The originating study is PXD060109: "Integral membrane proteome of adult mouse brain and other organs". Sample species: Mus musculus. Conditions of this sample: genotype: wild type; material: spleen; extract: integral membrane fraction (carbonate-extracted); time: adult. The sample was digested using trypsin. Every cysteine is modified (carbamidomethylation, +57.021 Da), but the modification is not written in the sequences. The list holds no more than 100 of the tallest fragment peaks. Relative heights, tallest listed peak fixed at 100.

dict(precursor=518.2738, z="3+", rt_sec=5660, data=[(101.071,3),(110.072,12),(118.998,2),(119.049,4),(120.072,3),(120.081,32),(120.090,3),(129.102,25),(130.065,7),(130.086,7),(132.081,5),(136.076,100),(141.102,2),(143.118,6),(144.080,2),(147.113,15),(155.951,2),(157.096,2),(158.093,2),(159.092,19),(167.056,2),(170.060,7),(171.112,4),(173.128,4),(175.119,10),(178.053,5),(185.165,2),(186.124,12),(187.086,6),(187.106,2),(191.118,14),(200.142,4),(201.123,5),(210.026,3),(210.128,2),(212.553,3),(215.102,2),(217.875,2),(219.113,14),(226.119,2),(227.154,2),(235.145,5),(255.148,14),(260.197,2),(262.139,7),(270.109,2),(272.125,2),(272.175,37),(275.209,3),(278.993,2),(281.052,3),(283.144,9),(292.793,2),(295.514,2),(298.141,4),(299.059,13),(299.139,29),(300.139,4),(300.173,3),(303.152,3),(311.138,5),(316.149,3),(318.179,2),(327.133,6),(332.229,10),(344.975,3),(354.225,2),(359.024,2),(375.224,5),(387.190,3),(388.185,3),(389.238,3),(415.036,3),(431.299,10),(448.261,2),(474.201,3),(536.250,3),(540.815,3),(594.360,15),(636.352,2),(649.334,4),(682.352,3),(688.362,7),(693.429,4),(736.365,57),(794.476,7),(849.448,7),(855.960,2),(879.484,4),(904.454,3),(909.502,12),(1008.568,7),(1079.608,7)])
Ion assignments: y1 +K (147.113), y2 +K (275.209), y3 +G (332.229), y4 +V (431.299), y5 +Y (594.360), y6 +V (693.429), y7 +T (794.476), y8 +D (909.502), y9 +V (1008.568), y10 +A (1079.608), b2 +YY (327.133), b3 +F (474.201), y1-18 (129.102), y1-17 (130.086), a2 (299.139), int. VDT-18 (298.141), int. VDT (316.149), int. FAV (318.179), int. AVDT (387.190), imm F (120.081), imm Y (136.076)
Best match: YYFAVDTVYVGKK
Probability correct: 99%
Molecular formula: C76H109N15O20; Error: +1.4 ppm; Share of listed intensity explained: 42%; Bonds covered: 11 of 12; Measured neutral mass: 1551.800 Da
Apparently also in the isolation window: WISIMTER, 2+, precursor 518.27. Ions: y1 (175.119), b2 (300.173), y4 (536.250), y5 (649.334), y6 (736.365), y7 (849.448)